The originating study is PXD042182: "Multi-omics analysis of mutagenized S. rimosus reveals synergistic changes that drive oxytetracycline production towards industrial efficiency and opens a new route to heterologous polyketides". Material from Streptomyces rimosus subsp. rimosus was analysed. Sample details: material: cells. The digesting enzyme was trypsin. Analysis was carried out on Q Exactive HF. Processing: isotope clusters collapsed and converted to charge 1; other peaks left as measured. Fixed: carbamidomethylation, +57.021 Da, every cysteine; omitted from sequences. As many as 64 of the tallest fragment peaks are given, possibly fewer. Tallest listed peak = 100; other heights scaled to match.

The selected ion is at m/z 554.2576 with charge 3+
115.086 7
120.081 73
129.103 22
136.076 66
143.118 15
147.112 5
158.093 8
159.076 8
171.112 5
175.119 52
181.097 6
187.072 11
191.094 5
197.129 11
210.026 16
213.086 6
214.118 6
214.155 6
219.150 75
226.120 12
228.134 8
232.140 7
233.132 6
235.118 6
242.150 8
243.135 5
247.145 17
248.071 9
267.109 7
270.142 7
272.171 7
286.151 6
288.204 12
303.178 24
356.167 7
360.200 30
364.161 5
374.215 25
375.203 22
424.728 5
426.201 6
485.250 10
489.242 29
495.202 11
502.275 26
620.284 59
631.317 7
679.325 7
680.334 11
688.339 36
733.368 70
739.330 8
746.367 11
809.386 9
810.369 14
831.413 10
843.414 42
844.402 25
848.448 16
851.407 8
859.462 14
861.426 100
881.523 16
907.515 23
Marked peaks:
175.119	y1 +R
232.140	y2 +G
303.178	y3 +A
374.215	y4 +A
502.275	y5 +Q
631.317	y6 +E
688.339	y7 +G
851.407	y8 +Y
426.201	y8(2+)
495.202	b4
739.330	b6 +MI
810.369	b7 +A
158.093	y1-NH3
286.151	y3-NH3
485.250	y5-NH3
364.161	int. PHE
679.325	int. PHEMIA
136.076	Imm-Y
Peptide call: MPHEMIAYGEQAAGR
How sure: 0.99
Runners-up: none close
Molecular formula: C70H109N21O22S2; Calculated monoisotopic mass: 1659.7497 Da; Error: +0.7 ppm; Matched intensity: 27%; Cleavages seen: 10 of 14; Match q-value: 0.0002; Source protein: N5-carboxyaminoimidazole ribonucleotide mutase (purE, A0ABY3Z507); Protein positions: 46-60; Measured neutral mass: 1659.751 Da; Stretches of unproven order: M1-E4, M5-I6